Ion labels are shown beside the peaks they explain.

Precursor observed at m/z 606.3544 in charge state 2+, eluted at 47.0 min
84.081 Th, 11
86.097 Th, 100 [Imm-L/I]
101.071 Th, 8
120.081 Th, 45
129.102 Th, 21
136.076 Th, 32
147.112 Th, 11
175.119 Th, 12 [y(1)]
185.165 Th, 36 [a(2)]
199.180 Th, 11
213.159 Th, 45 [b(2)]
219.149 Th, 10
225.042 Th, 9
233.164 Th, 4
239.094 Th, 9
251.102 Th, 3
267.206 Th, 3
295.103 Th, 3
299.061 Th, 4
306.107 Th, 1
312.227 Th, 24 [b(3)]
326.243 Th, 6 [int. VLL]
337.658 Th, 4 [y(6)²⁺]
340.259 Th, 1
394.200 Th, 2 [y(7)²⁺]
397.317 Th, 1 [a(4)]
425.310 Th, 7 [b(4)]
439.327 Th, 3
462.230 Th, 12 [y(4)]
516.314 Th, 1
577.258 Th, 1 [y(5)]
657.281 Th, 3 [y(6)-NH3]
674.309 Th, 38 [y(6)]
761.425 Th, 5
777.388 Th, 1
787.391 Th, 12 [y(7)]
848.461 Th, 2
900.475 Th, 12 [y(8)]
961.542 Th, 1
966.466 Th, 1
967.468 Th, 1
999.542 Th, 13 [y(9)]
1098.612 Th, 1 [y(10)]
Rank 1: IVVLLPDTGER
Certainty: 99%
Alternative assignments: none
PTMs: none | Molecular formula: C54H94N14O17 | Theoretical neutral mass: 1210.6921 Da | Share of listed intensity explained: 62% | Residues whose order the peaks leave open: T8-E10

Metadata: Protease used: trypsin. Instrument | Q Exactive HF.